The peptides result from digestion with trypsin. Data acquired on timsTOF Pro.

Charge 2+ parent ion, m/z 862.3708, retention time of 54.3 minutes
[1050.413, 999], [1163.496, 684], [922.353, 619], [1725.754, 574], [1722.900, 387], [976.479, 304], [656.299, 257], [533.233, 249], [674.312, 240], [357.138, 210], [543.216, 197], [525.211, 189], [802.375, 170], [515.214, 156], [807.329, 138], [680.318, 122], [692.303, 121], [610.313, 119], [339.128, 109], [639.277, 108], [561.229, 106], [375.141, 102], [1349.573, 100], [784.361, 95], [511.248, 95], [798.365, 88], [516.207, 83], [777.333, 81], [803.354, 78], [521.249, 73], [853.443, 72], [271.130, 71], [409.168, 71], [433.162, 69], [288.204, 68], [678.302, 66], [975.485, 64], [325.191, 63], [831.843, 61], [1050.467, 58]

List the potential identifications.
* GDTTWLQDDC[Carbamidomethyl]EDIR (0.90)

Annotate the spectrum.
| m/z | ion |
|---|---|
| 288.204 | y2 |
| 692.303 | y5 |
| 807.329 | y6 |
| 922.353 | y7 |
| 1050.413 | y8 |
| 1163.496 | y9 |
| 1349.573 | y10 |
| 561.229 | b5 |
| 674.312 | b6 |
| 802.375 | b7 |
| 357.138 | b4-H2O |
| 543.216 | b5-H2O |
| 656.299 | b6-H2O |
| 784.361 | b7-H2O |
| 533.233 | a5 |

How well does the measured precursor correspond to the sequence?
Computed m/z 862.3650, giving +6.7 ppm error.